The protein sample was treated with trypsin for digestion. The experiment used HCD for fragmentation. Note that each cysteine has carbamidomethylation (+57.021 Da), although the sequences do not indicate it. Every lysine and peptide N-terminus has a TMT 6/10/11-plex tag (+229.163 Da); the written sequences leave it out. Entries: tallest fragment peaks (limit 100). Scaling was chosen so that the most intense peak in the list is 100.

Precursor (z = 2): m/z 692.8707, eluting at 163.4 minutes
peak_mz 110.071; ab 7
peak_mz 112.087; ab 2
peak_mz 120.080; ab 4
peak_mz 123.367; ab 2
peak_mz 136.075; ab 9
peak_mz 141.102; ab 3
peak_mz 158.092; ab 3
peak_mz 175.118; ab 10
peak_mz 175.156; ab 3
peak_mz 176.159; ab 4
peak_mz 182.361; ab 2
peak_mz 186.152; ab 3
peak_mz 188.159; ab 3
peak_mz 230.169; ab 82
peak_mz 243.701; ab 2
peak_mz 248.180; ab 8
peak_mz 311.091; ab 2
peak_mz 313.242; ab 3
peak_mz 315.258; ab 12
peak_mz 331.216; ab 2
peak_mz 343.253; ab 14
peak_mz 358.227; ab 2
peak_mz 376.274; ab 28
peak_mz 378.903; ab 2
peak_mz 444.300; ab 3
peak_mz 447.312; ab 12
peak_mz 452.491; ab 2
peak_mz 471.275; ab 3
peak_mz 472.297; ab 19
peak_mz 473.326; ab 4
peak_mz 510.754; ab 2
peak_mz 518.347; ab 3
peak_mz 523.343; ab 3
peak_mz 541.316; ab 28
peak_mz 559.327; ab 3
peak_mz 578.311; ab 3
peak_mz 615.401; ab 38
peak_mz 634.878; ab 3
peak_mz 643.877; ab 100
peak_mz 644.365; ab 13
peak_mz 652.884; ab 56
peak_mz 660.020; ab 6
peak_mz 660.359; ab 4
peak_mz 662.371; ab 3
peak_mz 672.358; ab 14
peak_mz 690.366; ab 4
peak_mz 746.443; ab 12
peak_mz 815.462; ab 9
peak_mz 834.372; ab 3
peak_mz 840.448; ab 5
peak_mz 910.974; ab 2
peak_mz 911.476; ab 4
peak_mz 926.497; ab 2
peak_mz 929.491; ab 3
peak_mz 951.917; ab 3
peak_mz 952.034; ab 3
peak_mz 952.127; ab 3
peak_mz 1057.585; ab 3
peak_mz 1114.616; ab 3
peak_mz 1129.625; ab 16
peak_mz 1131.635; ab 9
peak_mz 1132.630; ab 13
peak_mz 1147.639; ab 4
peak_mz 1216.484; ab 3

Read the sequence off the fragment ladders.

Precursor record: m/z 692.8707 | charge 2+ | neutral mass 1383.727 Da.

y ladder as read from the C-terminus, with water plus a proton (19.018) as the base:
y1 376.274: +357.256 = K(+229.16)
y2 447.312: +71.038 = A
y3 518.347: +71.035 = A
y4 615.401: +97.054 = P
y5 746.443: +131.042 = M
Last y -> MH+ (whole peptide): 638.29 = unidentified residues

For the b series, read from the N-terminus and start from a proton (1.007):
b1 343.253: +342.246 = L/I with the terminal +229.16
b2 472.297: +129.044 = E

Joining the ladders at b 472.297 and y 746.443: 167.00 = S(+79.97)

Sequence matched: LES[+79.9663]MPAAK (theoretical mass 1383.724 Da). Note that the steps do not separate L from I.

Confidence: high, 99%
Peak labels: 376.27 (y(1)); 447.31 (y(2)); 518.35 (y(3)); 615.40 (y(4)); 746.44 (y(5)); 343.25 (b(1)); 472.30 (b(2)); 815.46 (y(6)-H3PO4); 541.32 (b(3)-H3PO4); 672.36 (b(4)-H3PO4); 840.45 (b(6)-H3PO4); 911.48 (b(7)-H3PO4); 315.26 (a(1)); 444.30 (a(2)); 643.88 (p-H3PO4 2+); 230.17 (cleaved tag)